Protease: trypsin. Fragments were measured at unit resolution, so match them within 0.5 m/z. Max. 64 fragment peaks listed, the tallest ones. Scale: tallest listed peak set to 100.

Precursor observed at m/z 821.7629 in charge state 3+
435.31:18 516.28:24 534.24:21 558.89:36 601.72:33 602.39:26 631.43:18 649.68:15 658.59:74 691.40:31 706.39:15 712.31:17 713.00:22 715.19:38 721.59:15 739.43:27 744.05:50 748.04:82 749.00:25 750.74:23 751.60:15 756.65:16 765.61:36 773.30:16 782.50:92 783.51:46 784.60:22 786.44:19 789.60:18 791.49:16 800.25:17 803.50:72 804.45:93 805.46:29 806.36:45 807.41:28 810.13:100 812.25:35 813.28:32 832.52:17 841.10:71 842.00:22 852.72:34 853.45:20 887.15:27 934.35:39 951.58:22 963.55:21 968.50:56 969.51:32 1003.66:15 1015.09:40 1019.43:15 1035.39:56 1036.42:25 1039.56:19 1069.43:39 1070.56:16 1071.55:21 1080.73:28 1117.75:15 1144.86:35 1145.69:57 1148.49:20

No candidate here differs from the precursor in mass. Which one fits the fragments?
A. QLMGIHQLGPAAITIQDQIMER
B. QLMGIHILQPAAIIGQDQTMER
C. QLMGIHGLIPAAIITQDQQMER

Option: C; peptide: QLMGIHGLIPAAIITQDQQMER. Counting the matched b and y ions gives 7 for A, 8 for B and 17 for C.

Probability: 0.99
Peaks accounted for: 435.31 y3; 601.72 b12++; 631.43 y10++; 658.59 b13++; 691.40 y5; 715.19 b14++; 750.74 y13++; 765.61 b15++; 806.36 y6; 887.15 b17++; 934.35 y7; 963.55 b9; 1015.09 b19++; 1035.39 y8; 1036.42 y8 isotope; 1071.55 b20-H2O++; 1080.73 b20++; 1144.86 b21++; 1148.49 y9